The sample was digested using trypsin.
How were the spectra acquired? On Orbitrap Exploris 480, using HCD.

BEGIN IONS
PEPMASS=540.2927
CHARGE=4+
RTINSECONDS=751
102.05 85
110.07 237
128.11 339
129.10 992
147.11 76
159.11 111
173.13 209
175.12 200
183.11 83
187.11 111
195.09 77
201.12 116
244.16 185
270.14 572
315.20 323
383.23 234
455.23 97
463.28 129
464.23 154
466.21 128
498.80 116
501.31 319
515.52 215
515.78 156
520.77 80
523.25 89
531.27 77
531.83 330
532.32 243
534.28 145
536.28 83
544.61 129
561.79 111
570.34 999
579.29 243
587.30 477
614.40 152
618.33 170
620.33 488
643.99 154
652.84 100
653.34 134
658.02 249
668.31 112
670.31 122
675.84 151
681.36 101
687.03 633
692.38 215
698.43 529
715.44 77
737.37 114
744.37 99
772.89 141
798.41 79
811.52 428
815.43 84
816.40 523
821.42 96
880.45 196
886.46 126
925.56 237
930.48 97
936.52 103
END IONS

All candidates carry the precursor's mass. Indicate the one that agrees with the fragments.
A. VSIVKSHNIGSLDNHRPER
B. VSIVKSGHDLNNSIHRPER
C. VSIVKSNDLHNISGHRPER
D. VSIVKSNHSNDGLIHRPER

Which one? B, VSIVKSGHDLNNSIHRPER. Matching the b and y ions to the spectrum gives 11 for A, 14 for B, 10 for C and 10 for D.

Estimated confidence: almost certain, 99%
Ions assigned:
102.05: Imm-E
110.07: Imm-H
159.11: a2
175.12: y1
187.11: b2
315.20: internal-VKS
515.52: y18^4+
515.78: y18^4+ 13C
544.61: y14^3+
561.79: y9^2+
587.30: y15^3+
618.33: y10^2+
620.33: y16^3+
658.02: y17^3+
675.84: y11^2+
687.03: y18^3+
744.37: y12^2+
772.89: y13^2+
816.40: y14^2+
880.45: y15^2+